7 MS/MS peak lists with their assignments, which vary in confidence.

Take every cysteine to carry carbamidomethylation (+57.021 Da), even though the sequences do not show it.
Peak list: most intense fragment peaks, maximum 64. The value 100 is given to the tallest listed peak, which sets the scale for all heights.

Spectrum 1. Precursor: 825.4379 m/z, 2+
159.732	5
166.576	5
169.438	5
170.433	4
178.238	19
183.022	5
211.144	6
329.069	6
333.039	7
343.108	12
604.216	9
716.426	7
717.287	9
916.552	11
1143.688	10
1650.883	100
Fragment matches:
716.426,y7
916.552,y9
1143.688,y11
343.108,b3-NH3
604.216,b5-NH3
What it could be:
#1 QCAFNLISSVGNVLK (60%)
#2 something unlisted (40%)
Measured neutral mass: 1648.861 Da

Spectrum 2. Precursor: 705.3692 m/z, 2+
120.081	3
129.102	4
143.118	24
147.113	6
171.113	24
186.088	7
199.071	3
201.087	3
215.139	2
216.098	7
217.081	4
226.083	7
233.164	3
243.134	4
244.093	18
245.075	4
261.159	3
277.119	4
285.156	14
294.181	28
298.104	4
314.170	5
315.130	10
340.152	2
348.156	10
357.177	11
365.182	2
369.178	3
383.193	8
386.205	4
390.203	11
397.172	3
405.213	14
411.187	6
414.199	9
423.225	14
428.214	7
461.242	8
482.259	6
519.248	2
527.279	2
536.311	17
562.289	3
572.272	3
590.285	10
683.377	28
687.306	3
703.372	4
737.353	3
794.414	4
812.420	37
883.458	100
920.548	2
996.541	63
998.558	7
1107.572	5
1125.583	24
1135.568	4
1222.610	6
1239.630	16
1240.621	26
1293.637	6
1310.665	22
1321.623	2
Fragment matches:
147.113,y1
294.181,y2
423.225,y3
536.311,y4
683.377,y5
812.420,y6
883.458,y7
996.541,y8
1125.583,y9
1239.630,y10
1310.665,y11
171.113,b2
285.156,b3
414.199,b4
527.279,b5
129.102,y1-H2O
405.213,y3-H2O
794.414,y6-H2O
1107.572,y9-H2O
1222.610,y10-NH3
1293.637,y11-NH3
397.172,b4-NH3
143.118,a2
386.205,a4
186.088,int(AN)
201.087,int(AE)
215.139,int(EL-CO)
216.098,int(NE-CO)
226.083,int(NE-H2O)
233.164,int(FL-CO)
243.134,int(EL)
244.093,int(NE)
261.159,int(FL)
277.119,int(EF)
314.170,int(ELA)
315.130,int(ANE)
348.156,int(AEF)
357.177,int(NEL)
390.203,int(EFL)
428.214,int(ANEL)
461.242,int(LAEF)
519.248,int(EFLE)
120.081,imm(F)
What it could be:
#1 VANELAEFLEFK (99%)
Molecular formula: C66H100N14O20; From protein: Succinate--CoA ligase [GDP-forming] subunit beta, mitochondrial (LOC113492603, A0A7E5VCC1); Location: 194-205; Measured neutral mass: 1408.724 Da; Order not fixed by the main ion series: none

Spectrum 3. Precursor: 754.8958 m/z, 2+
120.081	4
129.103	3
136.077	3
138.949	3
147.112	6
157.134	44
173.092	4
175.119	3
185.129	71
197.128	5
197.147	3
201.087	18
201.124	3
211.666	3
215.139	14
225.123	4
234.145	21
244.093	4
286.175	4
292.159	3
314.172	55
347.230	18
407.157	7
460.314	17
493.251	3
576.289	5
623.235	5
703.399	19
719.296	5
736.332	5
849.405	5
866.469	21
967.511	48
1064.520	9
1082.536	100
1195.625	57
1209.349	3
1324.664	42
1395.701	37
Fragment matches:
147.112,y1
234.145,y2
347.230,y3
460.314,y4
703.399,y6
866.469,y7
967.511,y8
1082.536,y9
1195.625,y10
1324.664,y11
1395.701,y12
185.129,b2
314.172,b3
129.103,y1-H2O
1064.520,y9-H2O
157.134,a2
286.175,a3
173.092,int(AE-CO)
201.087,int(AE)
201.124,int(LS)
244.093,int(NE)
407.157,int(YNE)
136.077,imm(Y)
What it could be:
#1 IAELDTYNELLSK (99%)
Molecular formula: C67H109N15O24; Measured neutral mass: 1507.777 Da; Order not fixed by the main ion series: N8-E9

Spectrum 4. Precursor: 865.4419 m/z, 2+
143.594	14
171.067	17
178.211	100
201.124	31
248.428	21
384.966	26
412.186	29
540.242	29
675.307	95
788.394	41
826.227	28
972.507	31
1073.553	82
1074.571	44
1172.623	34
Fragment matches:
675.307,y6
788.394,y7
972.507,y9
1073.553,y10
1172.623,y11
412.186,b4-H2O
540.242,b5-H2O
201.124,a2
What it could be:
#1 EVSNQVTALINADNNK (90%)
Molecular formula: C71H120N22O28; From protein: non-specific serine/threonine protein kinase (LOC113498229, A0A7E5W023); Location: 2537-2552; Measured neutral mass: 1728.869 Da; Order not fixed by the main ion series: E1-Q5, A8-L9, N11-K16

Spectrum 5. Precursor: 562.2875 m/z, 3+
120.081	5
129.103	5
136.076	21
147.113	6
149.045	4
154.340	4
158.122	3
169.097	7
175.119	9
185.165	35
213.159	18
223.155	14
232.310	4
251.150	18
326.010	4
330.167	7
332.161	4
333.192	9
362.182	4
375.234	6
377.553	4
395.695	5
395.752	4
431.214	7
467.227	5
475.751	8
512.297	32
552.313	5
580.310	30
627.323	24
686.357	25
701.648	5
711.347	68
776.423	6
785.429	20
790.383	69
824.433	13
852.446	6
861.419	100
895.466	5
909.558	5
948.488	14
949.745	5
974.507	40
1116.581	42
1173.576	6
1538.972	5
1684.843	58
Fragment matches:
175.119,y1
375.234,y3
512.297,y4
627.323,y5
790.383,y6
395.695,y6++
861.419,y7
431.214,y7++
974.507,y8
251.150,b2
467.227,b4
580.310,b5
711.347,b6
824.433,b7
895.466,b8
1173.576,b10
362.182,b3-H2O
223.155,a2
552.313,a5
1684.843,parent
330.167,int(LES)
332.161,int(SLM)
136.076,imm(Y)
What it could be:
#1 HLESLMIAYDHTVR (99%)
Molecular formula: C74H117N21O22S; From protein: DNA-directed RNA polymerase subunit (LOC113498815, A0A7E5W2L6); Location: 973-986; Measured neutral mass: 1683.841 Da; Order not fixed by the main ion series: H1-L2, E3-S4, T12-V13

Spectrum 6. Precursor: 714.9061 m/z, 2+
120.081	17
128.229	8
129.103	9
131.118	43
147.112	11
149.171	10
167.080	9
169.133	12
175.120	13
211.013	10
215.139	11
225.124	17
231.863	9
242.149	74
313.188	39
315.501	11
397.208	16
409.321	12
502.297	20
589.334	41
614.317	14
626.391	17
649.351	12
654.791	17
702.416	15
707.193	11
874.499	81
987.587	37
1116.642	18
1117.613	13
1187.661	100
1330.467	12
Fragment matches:
147.112,y1
502.297,y4
589.334,y5
702.416,y6
874.499,y8
987.587,y9
1116.642,y10
1187.661,y11
242.149,b2
313.188,b3
129.103,y1-H2O
649.351,y12-H2O++
225.124,b2-NH3
215.139,int(IT)
What it could be:
#1 LQAEITALSLQNK (99%)
Molecular formula: C62H109N17O21; Measured neutral mass: 1427.798 Da; Order not fixed by the main ion series: L1-Q2, T6-A7, L10-N12

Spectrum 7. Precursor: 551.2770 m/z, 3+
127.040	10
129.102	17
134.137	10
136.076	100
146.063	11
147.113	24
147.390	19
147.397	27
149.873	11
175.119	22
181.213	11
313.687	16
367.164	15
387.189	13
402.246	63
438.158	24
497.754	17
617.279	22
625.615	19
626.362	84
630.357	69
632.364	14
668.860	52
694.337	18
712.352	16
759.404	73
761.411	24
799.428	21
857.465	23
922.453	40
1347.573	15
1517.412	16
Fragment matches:
175.119,y1
402.246,y3
630.357,y5
759.404,y6
922.453,y7
387.189,b3
617.279,b5
712.352,b6-H2O
136.076,imm(Y)
What it could be:
#1 EKETEIYEDIVQR (99%)
Molecular formula: C71H114N18O27; From protein: Farnesyl pyrophosphate synthase (LOC113504364, A0A7E5WP20); Location: 348-360; Measured neutral mass: 1650.809 Da; Order not fixed by the main ion series: E1-E3, T4-E5, D9-I10, V11-Q12

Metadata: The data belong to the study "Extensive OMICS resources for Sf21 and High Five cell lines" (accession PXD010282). Species listed for the study: Spodoptera frugiperda and Trichoplusia ni. Proteogenomic resource study building genome assemblies and gene predictions for the insect cell lines Sf21 (Spodoptera frugiperda) and High Five (Trichoplusia ni). Deep proteomes of each cell line were acquired to validate predicted genes; there is no experimental treatment. The proteins were cleaved with trypsin. Fragment peaks have been charge-reduced to 1+ wherever their charge could be determined.